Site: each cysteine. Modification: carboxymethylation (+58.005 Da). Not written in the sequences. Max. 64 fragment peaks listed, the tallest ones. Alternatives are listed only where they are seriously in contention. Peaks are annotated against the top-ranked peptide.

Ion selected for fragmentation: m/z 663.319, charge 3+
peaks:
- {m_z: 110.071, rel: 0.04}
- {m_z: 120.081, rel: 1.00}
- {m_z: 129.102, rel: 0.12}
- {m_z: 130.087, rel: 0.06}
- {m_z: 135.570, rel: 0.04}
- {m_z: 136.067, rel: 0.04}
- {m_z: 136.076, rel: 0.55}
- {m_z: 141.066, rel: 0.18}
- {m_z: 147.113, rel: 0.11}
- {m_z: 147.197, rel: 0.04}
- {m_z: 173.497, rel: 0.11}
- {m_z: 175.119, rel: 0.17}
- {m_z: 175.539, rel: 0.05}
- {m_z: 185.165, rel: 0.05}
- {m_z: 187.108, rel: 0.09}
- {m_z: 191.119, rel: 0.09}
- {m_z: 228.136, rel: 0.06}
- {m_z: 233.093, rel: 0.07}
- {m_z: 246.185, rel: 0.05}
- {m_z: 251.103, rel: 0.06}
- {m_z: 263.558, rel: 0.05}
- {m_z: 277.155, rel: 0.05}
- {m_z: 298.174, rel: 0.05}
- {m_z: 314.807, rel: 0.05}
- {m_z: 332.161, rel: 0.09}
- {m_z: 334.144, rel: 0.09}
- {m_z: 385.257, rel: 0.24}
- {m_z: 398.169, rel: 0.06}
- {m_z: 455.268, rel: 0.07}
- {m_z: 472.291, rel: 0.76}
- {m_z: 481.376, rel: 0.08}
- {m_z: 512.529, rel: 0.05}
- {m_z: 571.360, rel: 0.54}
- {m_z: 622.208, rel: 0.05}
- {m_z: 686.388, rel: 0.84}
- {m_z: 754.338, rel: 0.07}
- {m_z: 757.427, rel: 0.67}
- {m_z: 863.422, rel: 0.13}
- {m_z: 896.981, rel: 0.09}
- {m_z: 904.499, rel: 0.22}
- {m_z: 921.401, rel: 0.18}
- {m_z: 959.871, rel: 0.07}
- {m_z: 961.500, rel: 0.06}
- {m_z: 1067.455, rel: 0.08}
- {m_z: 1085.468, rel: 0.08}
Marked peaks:
175.119: y1 +R
385.257: y3 +PL
472.291: y4 +S
571.360: y5 +V
686.388: y6 +D
757.427: y7 +A
904.499: y8 +F
251.103: b2 +YS
921.401: b8
455.268: y4-NH3
228.136: y4-NH3^2
754.338: y13-H2O^2
233.093: b2-H2O
332.161: b3-H2O
1067.455: b9-NH3
187.108: internal SV
334.144: internal FAD
120.081: Imm-F
136.076: Imm-Y
Sequence: YSVLNNDDYFADVSPLR 0.99
Modifications: none
Chemical formula: C89H130N22O30
Calculated monoisotopic mass: 1986.9323 Da
Explained intensity: 76%
Observed mass: 1986.935 Da

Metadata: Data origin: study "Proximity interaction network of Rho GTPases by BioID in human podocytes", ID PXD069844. Species sampled: Homo sapiens. Sample conditions: material: immortalized podocytes, streptavidin pulldown; treatment: BioID bait Cdc42; genotype: wild type. enzyme=trypsin. Instrument: Orbitrap Fusion.